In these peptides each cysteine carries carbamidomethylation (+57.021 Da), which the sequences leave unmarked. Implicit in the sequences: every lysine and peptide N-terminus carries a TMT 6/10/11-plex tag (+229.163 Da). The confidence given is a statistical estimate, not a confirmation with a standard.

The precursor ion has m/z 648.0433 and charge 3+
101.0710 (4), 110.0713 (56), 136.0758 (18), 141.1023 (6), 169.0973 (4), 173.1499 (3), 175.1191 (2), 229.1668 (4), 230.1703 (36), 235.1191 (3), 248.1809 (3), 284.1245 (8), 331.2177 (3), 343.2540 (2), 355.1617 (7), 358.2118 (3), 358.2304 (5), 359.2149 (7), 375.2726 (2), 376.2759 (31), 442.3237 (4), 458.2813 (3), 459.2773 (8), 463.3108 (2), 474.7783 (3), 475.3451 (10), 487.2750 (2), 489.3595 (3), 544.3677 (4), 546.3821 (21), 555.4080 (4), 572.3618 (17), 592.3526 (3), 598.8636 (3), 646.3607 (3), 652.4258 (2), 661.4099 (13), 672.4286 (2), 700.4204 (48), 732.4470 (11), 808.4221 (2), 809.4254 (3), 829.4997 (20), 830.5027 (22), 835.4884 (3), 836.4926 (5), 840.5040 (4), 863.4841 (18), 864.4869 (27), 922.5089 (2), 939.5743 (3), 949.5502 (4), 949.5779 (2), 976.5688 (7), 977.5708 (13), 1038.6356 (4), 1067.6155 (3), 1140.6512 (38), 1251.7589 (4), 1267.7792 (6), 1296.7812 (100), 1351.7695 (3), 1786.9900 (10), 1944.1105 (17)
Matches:
#1 QTIQYIHPADAVK (confidence 99%)
Modified residues: only the fixed ones | Precursor mass error: -0.4 ppm | Protein: RNA cytidine acetyltransferase (NAT10, Q9H0A0) | Position in protein: 366-378 | Observed mass: 1941.108 Da | Order taken from the database: none
Marked peaks:
110.0713,imm H
700.4204,b4
230.1703,intact tag
376.2759,y1
546.3821,y3
829.4997,y6
863.4841,b5
136.0758,imm Y
572.3618,b3
661.4099,y4
732.4470,y5
475.3451,y2
459.2773,b2
284.1245,int PAD
976.5688,b6
355.1617,int PADA
141.1023,int PA-CO
358.2304,b1
544.3677,a3
101.0710,imm Q
169.0973,int PA
235.1191,int HP
835.4884,a5
358.2118,y5-NH3²⁺
474.7783,y7-H2O²⁺
672.4286,a4

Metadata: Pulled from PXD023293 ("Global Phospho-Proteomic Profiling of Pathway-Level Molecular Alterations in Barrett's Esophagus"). This one is from Homo sapiens. The sample: material: esophageal biopsy; multiplexed: Barrett's esophagus, paired adjacent normal and non-Barrett's control biopsies. Proteins were subjected to digestion with trypsin. Instrument used: Q Exactive HF-X. Charge deconvolution was applied to those fragments whose charge was readable.